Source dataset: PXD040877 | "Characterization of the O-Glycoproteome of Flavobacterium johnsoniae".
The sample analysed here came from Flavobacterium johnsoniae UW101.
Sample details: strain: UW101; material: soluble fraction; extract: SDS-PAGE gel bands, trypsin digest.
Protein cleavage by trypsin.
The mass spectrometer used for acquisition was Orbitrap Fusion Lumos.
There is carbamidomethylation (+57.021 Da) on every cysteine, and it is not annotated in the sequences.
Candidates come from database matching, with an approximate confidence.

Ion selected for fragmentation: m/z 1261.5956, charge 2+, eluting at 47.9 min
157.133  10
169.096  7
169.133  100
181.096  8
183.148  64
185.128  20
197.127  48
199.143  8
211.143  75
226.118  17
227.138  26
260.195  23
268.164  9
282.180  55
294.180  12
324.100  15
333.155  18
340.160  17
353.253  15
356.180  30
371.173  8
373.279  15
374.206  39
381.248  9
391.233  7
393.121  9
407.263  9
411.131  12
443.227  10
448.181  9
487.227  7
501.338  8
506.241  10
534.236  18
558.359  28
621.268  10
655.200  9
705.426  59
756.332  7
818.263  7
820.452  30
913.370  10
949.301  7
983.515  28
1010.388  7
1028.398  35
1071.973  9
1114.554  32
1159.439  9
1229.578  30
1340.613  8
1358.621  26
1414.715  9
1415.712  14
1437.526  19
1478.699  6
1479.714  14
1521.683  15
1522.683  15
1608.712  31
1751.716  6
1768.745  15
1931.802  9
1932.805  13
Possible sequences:
1. LAPVPLYCSYEDMYDFGQILK, probability 99%
Modified residues: only the fixed ones
Precursor error: -5.7 ppm
Matched intensity: 51%
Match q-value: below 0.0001
Source protein: Kynureninase (kynU, A5FMM4)
Location: 399-419
Protein's organism: Flavobacterium johnsoniae
Order not shown by the fragments: L1-A2, P5-L6, L20-K21
Ions assigned: 260.195 -> y2; 373.279 -> y3; 501.338 -> y4; 558.359 -> y5; 705.426 -> y6; 820.452 -> y7; 983.515 -> y8; 1114.554 -> y9; 1229.578 -> y10; 1358.621 -> y11; 1521.683 -> y12; 1608.712 -> y13; 1768.745 -> y14; 1931.802 -> y15; 185.128 -> b2; 282.180 -> b3; 381.248 -> b4; 1340.613 -> y11-H2O; 1751.716 -> y14-NH3; 157.133 -> a2; 353.253 -> a4; 268.164 -> int. APV; 294.180 -> int. PVP; 333.155 -> int. FGQ; 374.206 -> int. PLY; 393.121 -> int. YCS-H2O; 407.263 -> int. PVPL; 411.131 -> int. YCS; 448.181 -> int. DFGQ; 534.236 -> int. PLYC; 621.268 -> int. PLYCS; 1522.683 -> y12 isotope; 1932.805 -> y15 isotope